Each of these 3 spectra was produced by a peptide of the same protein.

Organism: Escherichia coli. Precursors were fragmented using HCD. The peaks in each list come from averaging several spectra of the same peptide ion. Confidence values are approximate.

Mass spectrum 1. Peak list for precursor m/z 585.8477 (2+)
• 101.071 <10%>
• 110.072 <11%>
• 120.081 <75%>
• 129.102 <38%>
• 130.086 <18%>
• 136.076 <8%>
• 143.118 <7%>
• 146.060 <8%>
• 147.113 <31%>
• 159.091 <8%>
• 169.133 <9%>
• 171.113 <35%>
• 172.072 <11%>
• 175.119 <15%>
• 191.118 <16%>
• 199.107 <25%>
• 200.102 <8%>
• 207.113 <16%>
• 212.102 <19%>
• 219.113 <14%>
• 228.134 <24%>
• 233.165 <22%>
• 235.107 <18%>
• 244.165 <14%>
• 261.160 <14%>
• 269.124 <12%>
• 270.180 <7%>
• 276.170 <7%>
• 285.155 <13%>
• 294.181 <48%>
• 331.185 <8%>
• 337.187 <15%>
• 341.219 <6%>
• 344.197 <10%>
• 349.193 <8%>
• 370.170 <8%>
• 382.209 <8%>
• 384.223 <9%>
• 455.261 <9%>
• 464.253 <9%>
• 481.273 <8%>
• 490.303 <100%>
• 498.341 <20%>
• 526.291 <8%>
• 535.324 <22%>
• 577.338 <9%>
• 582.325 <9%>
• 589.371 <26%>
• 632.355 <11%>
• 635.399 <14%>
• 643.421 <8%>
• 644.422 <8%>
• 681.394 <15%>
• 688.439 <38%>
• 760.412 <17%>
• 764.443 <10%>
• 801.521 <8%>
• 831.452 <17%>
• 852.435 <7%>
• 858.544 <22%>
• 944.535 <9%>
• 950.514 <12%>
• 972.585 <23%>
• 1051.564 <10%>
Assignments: 147.113 y1+ | 294.181 y2+ | 490.303 y4+ | 589.371 y5+ | 688.439 y6+ | 801.521 y7+ | 858.544 y8+ | 972.585 y9+ | 535.324 y10++ | 199.107 b2+ | 370.170 b4+ | 582.325 b6+ | 681.394 b7+ | 129.102 y1-H2O+ | 130.086 y1-NH3+ | 276.170 y2-H2O+ | 171.113 a2+ | 285.155 a3+ | 577.338 prec-NH3++ | 172.072 int. NG | 212.102 int. PN | 269.124 int. PNG | 270.180 int. GLV | 344.197 int. PVF | 382.209 int. PNGL | 384.223 int. NGLV | 481.273 int. PNGLV | 120.081 F immonium
Proposed peptide: TPNGLVVPVFK [confident, 99%]

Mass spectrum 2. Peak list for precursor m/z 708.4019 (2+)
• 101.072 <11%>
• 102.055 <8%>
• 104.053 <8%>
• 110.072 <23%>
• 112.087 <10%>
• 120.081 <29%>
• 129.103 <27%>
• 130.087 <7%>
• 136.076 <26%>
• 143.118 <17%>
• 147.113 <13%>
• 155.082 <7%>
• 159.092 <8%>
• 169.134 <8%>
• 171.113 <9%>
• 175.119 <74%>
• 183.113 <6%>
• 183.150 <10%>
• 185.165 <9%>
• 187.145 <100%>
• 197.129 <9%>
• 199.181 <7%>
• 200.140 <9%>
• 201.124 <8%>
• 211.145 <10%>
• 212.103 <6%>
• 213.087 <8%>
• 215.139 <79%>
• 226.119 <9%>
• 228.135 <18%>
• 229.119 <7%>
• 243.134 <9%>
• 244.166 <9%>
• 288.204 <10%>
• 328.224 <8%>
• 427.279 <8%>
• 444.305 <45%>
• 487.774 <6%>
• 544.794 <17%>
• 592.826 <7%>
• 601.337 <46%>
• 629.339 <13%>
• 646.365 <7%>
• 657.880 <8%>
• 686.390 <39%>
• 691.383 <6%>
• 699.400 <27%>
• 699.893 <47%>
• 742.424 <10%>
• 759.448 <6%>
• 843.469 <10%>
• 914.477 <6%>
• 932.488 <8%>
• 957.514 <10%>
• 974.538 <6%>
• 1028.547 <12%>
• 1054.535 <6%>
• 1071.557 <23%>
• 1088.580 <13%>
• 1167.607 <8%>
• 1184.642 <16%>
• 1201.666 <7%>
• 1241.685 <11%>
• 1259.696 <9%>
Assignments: 175.119 y1+ | 444.305 y3+ | 646.365 y5+ | 759.448 y6+ | 974.538 y8+ | 487.774 y8++ | 1088.580 y9+ | 544.794 y9++ | 1201.666 y10+ | 601.337 y10++ | 657.880 y11++ | 215.139 b2+ | 328.224 b3+ | 1241.685 b11+ | 427.279 y3-NH3+ | 629.339 y5-NH3+ | 742.424 y6-NH3+ | 843.469 y7-NH3+ | 957.514 y8-NH3+ | 1071.557 y9-NH3+ | 1184.642 y10-NH3+ | 592.826 y10-NH3++ | 197.129 b2-H2O+ | 187.145 a2+ | 699.400 prec-H2O++ | 699.893 prec-NH3++ | 183.113 int. LS-H2O | 200.140 int. IN-CO | 201.124 int. LS | 228.135 int. IN | 229.119 int. DI | 112.087 R-NH3 immonium
Proposed peptide: TIINNTLSDIRR [confident, 99%]

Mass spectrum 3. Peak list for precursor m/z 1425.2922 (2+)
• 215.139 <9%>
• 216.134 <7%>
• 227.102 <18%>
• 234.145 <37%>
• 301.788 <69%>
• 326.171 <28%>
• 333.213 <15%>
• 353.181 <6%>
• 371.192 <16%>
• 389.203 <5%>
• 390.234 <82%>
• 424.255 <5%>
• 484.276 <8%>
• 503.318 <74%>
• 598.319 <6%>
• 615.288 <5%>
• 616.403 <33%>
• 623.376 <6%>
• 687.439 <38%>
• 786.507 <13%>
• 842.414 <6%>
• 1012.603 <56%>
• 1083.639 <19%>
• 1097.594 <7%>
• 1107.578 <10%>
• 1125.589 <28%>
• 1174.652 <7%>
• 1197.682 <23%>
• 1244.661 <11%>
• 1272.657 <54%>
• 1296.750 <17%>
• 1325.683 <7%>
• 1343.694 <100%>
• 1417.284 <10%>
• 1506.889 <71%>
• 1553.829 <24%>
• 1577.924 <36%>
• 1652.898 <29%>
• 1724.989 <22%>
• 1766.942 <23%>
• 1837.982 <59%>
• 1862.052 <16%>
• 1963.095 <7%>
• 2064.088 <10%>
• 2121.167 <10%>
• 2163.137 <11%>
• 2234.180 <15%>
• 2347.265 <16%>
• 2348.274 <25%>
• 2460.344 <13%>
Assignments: 234.145 y2+ | 333.213 y3+ | 390.234 y4+ | 503.318 y5+ | 616.403 y6+ | 687.439 y7+ | 786.507 y8+ | 1012.603 y10+ | 1083.639 y11+ | 1197.682 y12+ | 1296.750 y13+ | 1506.889 y15+ | 1577.924 y16+ | 1724.989 y17+ | 1862.052 y18+ | 1963.095 y19+ | 2121.167 y21+ | 1174.652 y24++ | 215.139 b2+ | 389.203 b4+ | 1125.589 b12+ | 1272.657 b13+ | 1343.694 b14+ | 1553.829 b16+ | 1652.898 b17+ | 1766.942 b18+ | 1837.982 b19+ | 2064.088 b21+ | 2163.137 b22+ | 2234.180 b23+ | 2347.265 b24+ | 2460.344 b25+ | 216.134 y2-H2O+ | 371.192 b4-H2O+ | 484.276 b5-H2O+ | 598.319 b7-H2O+ | 1107.578 b12-H2O+ | 1325.683 b14-H2O+ | 1097.594 a12+ | 1244.661 a13+ | 227.102 int. PE | 326.171 int. PEV | 424.255 int. PIVN | 623.376 int. PEVAIL | 2348.274 b24+ iso1
Proposed peptide: TISSIGGLGTTHFAPIVNAPEVAILGVSK [confident, 99%]

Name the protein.
Dihydrolipoyllysine-residue acetyltransferase component of pyruvate dehydrogenase complex (aceF, P06959).

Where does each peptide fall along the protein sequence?
TPNGLVVPVFK (502-512), TISSIGGLGTTHFAPIVNAPEVAILGVSK (549-577), TIINNTLSDIRR (616-627).

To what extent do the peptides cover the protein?
covered=52; length=630 residues; coverage=8%